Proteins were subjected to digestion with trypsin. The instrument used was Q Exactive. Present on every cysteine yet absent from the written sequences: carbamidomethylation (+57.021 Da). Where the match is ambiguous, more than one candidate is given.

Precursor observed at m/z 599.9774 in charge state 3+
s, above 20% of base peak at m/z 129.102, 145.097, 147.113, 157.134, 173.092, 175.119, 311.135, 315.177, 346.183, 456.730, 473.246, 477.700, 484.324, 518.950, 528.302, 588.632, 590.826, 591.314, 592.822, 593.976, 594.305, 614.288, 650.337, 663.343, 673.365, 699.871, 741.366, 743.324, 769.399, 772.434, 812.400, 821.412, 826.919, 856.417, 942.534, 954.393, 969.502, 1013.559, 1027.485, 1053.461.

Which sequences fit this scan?
GADRVDELLAERPNSR
Confidence: secure

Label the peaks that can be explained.
  175.119 y1
  473.246 y4
  315.177 y5^2
  528.302 y9^2
  592.822 y10^2
  650.337 y11^2
  699.871 y12^2
  518.950 y13^3
  614.288 b6
  743.324 b7
  856.417 b8
  969.502 b9
  663.343 b12^2
  812.400 b15^2
  741.366 y6-17
  769.399 y13-17^2
  826.919 y14-17^2
  593.976 parent-18^3
  594.305 parent-17^3